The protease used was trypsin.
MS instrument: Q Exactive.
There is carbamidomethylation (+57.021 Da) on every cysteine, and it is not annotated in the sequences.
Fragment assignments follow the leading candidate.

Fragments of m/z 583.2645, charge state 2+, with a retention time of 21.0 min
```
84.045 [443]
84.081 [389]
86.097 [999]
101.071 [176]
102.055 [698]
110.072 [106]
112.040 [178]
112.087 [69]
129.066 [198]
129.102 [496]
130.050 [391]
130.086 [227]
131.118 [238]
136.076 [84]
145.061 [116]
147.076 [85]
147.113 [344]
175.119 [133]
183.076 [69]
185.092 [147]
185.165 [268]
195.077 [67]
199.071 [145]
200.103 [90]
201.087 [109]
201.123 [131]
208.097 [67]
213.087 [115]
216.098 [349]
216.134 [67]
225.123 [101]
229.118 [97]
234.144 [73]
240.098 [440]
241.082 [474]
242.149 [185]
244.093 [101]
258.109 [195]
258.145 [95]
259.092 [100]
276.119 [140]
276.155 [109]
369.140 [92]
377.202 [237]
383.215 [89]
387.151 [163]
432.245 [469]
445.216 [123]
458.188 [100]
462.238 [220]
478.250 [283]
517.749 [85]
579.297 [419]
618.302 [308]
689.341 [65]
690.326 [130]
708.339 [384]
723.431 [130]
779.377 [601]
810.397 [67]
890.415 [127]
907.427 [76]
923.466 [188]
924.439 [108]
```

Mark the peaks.
84.045 (immonium E-H2O); 84.081 (immonium K-NH3); 101.071 (immonium Q); 102.055 (a1); 129.102 (y1-H2O); 130.050 (b1); 130.086 (y1-NH3); 147.113 (y1); 241.082 (b2-H2O); 258.145 (y2-H2O); 259.092 (b2); 276.155 (y2); 369.140 (b3-H2O); 377.202 (y3); 387.151 (b3); 445.216 (y8-H2O++); 458.188 (b4); 478.250 (y4); 579.297 (y5); 690.326 (y6-H2O); 708.339 (y6); 779.377 (y7); 890.415 (y8-NH3); 907.427 (y8)

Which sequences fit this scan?
(ac)-SEQAETTTEK
Estimated confidence: near certain, 99%

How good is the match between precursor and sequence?
The expected m/z is 583.2646, making the error -0.2 ppm.

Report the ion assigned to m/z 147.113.
The peak at m/z 147.113 is assigned to y1, which represents the last residue (K), charge 1+.

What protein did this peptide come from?
Heterogeneous nuclear ribonucleoprotein M (HNRNPM, A0A671YYM3), residues 2 to 11.

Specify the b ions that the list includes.
b1, b2, b3 and b4.